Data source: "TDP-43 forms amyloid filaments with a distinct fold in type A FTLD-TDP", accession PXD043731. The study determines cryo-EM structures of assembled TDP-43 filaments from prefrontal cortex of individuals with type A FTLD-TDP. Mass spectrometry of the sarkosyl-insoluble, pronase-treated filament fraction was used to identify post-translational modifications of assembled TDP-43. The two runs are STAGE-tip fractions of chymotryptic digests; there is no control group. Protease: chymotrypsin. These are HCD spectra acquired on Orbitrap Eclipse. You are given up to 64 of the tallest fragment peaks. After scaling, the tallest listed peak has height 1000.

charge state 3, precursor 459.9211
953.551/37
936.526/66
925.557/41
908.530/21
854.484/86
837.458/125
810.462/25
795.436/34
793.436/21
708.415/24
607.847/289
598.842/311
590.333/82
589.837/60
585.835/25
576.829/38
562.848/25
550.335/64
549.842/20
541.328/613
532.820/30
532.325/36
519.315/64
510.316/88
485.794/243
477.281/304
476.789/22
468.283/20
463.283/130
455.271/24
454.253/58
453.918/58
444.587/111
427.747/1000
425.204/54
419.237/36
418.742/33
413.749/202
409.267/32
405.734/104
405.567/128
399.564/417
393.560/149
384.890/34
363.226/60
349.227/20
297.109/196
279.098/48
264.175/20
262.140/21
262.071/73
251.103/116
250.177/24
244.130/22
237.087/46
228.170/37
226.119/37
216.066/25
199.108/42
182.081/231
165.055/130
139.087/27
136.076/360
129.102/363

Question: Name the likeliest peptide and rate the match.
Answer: RRLTPTEVKDY (confidence 99%)

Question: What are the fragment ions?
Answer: 427.747 b7++ | 541.328 b9++ | 136.076 imm Y | 598.842 b10++ | 477.281 b8++ | 182.081 y1 | 297.109 y2 | 837.458 b7-NH3 | 510.316 b4-NH3 | 854.484 b7 | 590.333 b10-NH3++ | 936.526 b8-NH3 | 363.226 b6++ | 589.837 b10-H2O++ | 454.253 p-H2O+++ M+1 | 453.918 p-H2O+++ | 425.204 y3 | 279.098 y2-H2O | 199.108 int(TP) | 925.557 a8 | 228.170 int(VK) | 953.551 b8 | 532.325 b9-H2O++ | 419.237 b7-NH3++ | 418.742 b7-H2O++ | 409.267 b3-NH3 | 532.820 b9-NH3++ | 708.415 b6-NH3 | 244.130 int(KD) | 264.175 b4++